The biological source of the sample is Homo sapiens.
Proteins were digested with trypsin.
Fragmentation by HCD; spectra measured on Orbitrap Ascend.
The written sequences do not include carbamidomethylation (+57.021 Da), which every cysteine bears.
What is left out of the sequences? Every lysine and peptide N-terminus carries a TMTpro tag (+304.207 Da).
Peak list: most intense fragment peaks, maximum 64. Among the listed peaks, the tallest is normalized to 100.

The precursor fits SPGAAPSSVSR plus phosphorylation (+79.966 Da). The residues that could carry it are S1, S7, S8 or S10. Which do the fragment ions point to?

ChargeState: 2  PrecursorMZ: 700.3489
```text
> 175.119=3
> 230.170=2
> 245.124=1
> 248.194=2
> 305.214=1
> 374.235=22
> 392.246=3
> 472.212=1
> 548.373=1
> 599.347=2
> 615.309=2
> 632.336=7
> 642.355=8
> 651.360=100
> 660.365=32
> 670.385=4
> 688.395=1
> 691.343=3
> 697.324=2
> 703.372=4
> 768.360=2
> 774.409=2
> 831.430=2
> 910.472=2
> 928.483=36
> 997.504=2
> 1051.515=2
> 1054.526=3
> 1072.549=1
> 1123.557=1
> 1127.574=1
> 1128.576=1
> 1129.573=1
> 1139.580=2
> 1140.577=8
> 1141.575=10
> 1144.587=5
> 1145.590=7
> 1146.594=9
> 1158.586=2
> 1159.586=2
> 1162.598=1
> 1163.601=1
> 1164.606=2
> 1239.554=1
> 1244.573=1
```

There is a fit between y(6) at 632.336, y(7) at 703.372 and y(10) at 928.483 and S1, and none between y(6) at 632.336, y(7) at 703.372 and y(10) at 928.483 and S7. Modification at S1 explains y(6) at 632.336, y(7) at 703.372 and y(10) at 928.483; modification at S8 does not. The modification must be on S1, not on S10, to fit y(6) at 632.336, y(7) at 703.372 and y(10) at 928.483. Site: S1. Peptide: S[Phospho]PGAAPSSVSR.

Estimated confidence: 0.99
Matched peaks: 175.119 = y(1); 245.124 = y(2)-17; 305.214 = intact tag; 472.212 = b(1); 599.347 = b(4)-98; 615.309 = y(6)-17; 632.336 = y(6); 651.360 = parent-98^2; 670.385 = b(5)-98; 691.343 = parent-18^2; 697.324 = b(4); 703.372 = y(7); 768.360 = b(5); 774.409 = y(8); 831.430 = y(9); 910.472 = y(10)-18; 928.483 = y(10)